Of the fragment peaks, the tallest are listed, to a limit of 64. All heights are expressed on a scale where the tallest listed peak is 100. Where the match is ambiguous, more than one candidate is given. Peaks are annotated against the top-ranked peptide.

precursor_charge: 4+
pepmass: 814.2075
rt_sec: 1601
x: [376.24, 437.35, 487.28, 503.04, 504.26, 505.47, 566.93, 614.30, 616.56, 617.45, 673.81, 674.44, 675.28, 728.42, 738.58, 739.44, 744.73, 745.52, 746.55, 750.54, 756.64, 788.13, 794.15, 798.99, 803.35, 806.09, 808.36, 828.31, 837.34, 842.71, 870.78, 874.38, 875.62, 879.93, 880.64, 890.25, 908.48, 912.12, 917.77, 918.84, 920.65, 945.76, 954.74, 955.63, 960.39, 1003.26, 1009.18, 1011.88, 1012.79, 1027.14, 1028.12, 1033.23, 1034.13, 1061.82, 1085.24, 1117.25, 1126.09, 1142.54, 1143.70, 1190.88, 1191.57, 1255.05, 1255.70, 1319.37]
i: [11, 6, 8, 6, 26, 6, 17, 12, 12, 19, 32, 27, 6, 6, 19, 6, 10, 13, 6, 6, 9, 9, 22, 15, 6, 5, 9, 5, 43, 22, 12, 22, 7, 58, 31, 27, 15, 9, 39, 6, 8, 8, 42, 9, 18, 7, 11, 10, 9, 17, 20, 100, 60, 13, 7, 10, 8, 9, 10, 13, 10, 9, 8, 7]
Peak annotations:
y1+ +K[TMT6plex]	376.24
y2+ +Q	504.26
y3+ +L	617.45
y4+ +Q	745.52
y5+ +E	874.38
y13++	890.25
y14++ +E	954.74
y15++ +D	1011.88
y16++ +V	1061.82
y18++ +MQ	1191.57
y19+++ +T	828.31
b4++	437.35
b5++ +M	503.04
b6++ +Q	566.93
b8++ +VD	673.81
b9++ +E	738.58
b11++ +HA	842.71
b12++ +R	920.65
b12+++	614.30
b14++ +PQ	1033.23
b16+++ +TT	756.64
b18++ +LE	1255.05
b18+++	837.34
b19++ +Q	1319.37
b19+++	879.93
b20+++ +L	917.77
y2-NH3+	487.28
y4-NH3+	728.42
y15-H2O++	1003.26
b7++ or a2+	616.56
y4+ 13C	746.55
Shortlist:
#1 [TMT6plex]-GK[TMT6plex]QTMQVDEHARPQTTLEQLQK[TMT6plex] | 0.99
Molecular formula: C131[13C]12H240N37[15N]3O43S; Error: +4.7 ppm; Cleavages seen: 16 of 21; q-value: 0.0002; From protein: 3-ketoacyl-CoA thiolase, mitochondrial (Acaa2, Q8BWT1); Protein's organism: Mus musculus; Neutral mass: 3252.801 Da; Residues the ladder does not order: G1-Q3, H10-A11, P13-Q14

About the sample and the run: Sample from Mus musculus. Protease used: trypsin. MS2 spectra: CID, acquired on LTQ Orbitrap Velos. MS2 resolution: low (0.5 m/z tolerance).